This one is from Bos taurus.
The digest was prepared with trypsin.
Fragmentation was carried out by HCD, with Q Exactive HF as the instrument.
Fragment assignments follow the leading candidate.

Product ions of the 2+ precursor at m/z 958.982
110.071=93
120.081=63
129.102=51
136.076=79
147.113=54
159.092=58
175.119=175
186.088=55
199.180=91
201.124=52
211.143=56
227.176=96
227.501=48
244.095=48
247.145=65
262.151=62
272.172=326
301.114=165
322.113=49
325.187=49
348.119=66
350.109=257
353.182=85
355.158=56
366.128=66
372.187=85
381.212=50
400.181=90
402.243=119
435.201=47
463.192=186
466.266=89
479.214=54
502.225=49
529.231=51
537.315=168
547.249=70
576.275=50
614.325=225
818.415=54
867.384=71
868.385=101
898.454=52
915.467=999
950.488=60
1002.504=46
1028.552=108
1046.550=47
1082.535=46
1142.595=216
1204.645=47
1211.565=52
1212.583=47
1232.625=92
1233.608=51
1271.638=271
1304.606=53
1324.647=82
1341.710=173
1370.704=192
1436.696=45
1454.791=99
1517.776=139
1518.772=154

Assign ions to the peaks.
y1 +R at 175.119, y3 +NI at 402.243, y5 +PD at 614.325, y7 +GF at 818.415, y8 +P at 915.467, y9 +L at 1028.552, y10 +N at 1142.595, y11 +E at 1271.638, y12 +V at 1370.704, y13 +F at 1517.776, b3 +GGA at 186.088, b4 +D at 301.114, b5 +V at 400.181, b6 +F at 547.249, a5 at 372.187, int LP at 211.143, int EN at 244.095, int VF at 247.145, int NLP at 325.187, imm F at 120.081, y13+i at 1518.772

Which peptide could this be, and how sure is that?
GGADVFVENLPGFPDNIR
Confidence: 99%

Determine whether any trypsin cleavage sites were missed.
There are none.

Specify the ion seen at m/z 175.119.
At m/z 175.119 the ion is y1, which denotes the last residue (R), charge 1+.

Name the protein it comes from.
Adipocyte plasma membrane-associated protein (APMAP, Q3T0E5), residues 291 to 308.